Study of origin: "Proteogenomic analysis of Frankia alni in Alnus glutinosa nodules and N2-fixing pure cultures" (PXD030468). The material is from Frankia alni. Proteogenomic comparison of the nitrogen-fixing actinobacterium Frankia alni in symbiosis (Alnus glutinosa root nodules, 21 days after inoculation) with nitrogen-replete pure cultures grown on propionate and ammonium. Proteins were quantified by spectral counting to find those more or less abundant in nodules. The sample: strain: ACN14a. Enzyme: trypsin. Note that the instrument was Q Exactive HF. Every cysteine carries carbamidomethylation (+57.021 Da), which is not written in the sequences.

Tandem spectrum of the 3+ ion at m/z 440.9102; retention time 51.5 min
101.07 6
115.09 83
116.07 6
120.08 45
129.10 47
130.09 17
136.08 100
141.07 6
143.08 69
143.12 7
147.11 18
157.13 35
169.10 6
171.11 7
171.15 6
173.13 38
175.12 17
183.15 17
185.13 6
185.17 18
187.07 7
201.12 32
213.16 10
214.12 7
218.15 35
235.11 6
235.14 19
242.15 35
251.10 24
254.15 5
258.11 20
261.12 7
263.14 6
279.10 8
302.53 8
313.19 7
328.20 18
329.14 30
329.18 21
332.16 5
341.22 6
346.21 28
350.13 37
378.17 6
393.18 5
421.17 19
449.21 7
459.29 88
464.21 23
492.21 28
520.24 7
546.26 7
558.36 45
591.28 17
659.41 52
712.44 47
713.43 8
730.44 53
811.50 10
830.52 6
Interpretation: AAADYVATVLQAK (99%)
PTMs: none | Chemical formula: C59H97N15O19 | Calculated mass: 1319.7085 Da | Precursor mass error: +0.2 ppm | Explained intensity: 82% | Bonds covered: 11 of 12 | From protein: Branched-chain amino acid ABC transporter (FRAAL0725, Q0RSR2) | Residues: 146-158 | Measured neutral mass: 1319.709 Da | Residues the ladder does not order: none
Fragment matches: immonium Y at 136.08, y4 at 459.29, a2 at 115.09, b2 at 143.08, y7 at 730.44, y6 at 659.41, y1-H2O at 129.10, y7-H2O at 712.44, y5 at 558.36, int ADY at 350.13, y2 at 218.15, int LQ at 242.15, y2-NH3 at 201.12, b4 at 329.14, y3 at 346.21, b5 at 492.21, int DY-CO at 251.10, a5 at 464.21, y3-NH3 at 329.18, int AAD at 258.11, int AADY at 421.17, int YV-CO at 235.14, y3-H2O at 328.20, int VL-CO at 185.17, y1 at 147.11, b6 at 591.28, y1-NH3 at 130.09, y8-H2O at 811.50, int VL at 213.16, int DY at 279.10, int LQA at 313.19, b3 at 214.12, int VA-CO at 143.12, int ADYV at 449.21, int AD at 187.07, int VA at 171.11, int YV at 263.14, immonium Q at 101.07, int DYV at 378.17, int VLQ at 341.22